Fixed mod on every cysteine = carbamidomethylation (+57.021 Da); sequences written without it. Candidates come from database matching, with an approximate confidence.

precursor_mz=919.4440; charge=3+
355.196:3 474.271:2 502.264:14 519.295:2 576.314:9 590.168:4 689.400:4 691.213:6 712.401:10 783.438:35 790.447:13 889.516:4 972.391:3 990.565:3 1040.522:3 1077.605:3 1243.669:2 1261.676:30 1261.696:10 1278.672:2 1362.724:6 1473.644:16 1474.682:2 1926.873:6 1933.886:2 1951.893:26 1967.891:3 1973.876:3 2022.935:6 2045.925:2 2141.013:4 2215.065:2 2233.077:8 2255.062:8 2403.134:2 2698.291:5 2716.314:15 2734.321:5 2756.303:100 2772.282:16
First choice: no reliable match

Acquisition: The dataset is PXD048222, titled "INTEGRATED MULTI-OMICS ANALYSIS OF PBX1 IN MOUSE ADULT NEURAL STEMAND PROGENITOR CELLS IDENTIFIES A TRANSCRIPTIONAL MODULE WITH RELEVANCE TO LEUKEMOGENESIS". Species of origin: Mus musculus. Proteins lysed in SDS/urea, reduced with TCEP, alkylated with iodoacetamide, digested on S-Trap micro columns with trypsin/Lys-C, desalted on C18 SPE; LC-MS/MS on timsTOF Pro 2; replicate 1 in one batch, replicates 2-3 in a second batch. The protease used was trypsin. Instrument for these spectra: timsTOF Pro 2. Fragment peaks have been charge-reduced to 1+ wherever their charge could be determined.